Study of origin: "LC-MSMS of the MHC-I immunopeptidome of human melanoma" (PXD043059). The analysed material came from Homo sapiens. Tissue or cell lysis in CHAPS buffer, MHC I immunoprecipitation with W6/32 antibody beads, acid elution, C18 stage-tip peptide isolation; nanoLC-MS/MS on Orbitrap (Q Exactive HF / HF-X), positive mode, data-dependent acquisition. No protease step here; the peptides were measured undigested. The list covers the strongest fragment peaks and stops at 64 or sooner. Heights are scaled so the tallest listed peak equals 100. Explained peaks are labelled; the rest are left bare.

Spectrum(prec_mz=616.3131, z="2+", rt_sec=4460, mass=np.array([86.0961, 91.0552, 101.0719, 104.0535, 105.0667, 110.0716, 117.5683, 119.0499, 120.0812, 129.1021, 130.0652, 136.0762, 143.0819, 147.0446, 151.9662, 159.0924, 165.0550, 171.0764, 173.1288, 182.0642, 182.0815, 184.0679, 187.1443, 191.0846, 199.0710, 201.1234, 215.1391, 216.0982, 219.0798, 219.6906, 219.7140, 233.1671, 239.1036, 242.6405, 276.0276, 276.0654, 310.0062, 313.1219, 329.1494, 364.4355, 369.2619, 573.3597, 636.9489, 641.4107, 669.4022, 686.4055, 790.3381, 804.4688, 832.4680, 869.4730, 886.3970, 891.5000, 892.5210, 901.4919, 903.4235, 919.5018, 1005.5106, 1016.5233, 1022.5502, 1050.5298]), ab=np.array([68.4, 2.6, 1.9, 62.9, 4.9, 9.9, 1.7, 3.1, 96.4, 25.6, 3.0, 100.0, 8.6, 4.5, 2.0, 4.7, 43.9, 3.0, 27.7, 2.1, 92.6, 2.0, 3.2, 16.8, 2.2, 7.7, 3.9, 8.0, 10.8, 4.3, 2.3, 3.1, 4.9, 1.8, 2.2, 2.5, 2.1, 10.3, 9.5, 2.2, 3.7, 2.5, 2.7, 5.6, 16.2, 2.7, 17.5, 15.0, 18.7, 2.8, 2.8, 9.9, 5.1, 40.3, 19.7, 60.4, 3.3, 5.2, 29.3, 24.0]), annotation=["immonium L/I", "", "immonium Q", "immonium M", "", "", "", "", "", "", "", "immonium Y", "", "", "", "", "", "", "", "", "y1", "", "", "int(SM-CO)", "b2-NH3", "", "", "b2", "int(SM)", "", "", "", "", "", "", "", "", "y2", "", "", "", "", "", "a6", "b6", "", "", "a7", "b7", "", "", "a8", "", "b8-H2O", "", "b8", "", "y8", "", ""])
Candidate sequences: {"SQLRALYSMY": "99%"}
Theoretical neutral mass: 1230.6067 Da
Share of listed intensity explained: 57%
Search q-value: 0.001
Protein match: E3 ubiquitin-protein ligase listerin (LTN1, O94822)
Position in protein: 1493-1502
Neutral mass: 1230.612 Da